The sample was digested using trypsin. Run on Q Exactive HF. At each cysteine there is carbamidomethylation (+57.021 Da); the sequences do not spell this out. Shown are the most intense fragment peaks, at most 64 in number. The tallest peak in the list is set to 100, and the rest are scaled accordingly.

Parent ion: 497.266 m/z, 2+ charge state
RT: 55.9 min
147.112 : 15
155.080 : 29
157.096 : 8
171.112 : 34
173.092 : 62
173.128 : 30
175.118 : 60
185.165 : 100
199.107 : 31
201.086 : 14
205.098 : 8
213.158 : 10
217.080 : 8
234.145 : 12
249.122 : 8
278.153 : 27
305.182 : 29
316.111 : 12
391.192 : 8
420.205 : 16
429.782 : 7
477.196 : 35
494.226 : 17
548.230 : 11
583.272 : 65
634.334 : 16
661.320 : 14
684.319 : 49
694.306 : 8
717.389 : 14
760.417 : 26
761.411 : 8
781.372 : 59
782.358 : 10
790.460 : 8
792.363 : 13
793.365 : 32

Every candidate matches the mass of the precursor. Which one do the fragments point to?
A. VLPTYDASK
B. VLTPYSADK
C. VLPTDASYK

(A)
The b and y ion matches total 9 for A, 6 for B and 6 for C.

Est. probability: 0.99
Peak identities: 147.112 y1, 234.145 y2, 305.182 y3, 420.205 y4, 583.272 y5, 684.319 y6, 781.372 y7, 391.192 y7++, 213.158 b2, 185.165 a2, 477.196 int. PTYD